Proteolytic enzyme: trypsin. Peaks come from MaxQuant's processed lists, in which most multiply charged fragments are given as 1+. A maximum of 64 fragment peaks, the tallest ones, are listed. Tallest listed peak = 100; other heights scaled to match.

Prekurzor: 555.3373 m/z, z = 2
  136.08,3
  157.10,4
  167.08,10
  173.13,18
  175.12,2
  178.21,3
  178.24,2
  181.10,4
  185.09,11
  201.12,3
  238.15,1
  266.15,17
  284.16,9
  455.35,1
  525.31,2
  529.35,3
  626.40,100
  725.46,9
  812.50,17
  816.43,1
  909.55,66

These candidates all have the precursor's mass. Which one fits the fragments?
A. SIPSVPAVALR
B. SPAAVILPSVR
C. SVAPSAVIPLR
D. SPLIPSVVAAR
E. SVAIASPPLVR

Choice A (SIPSVPAVALR).

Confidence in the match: very strong
Assigned peaks: y(1) = 175.12, y(5) = 529.35, y(6) = 626.40, y(7) = 725.46, y(8) = 812.50, y(9) = 909.55, b(2) = 201.12, a(2) = 173.13, internal-PS-28 = 157.10, internal-PS-18 = 167.08, internal-PS = 185.09, internal-PSV-18 = 266.15, internal-PSV = 284.16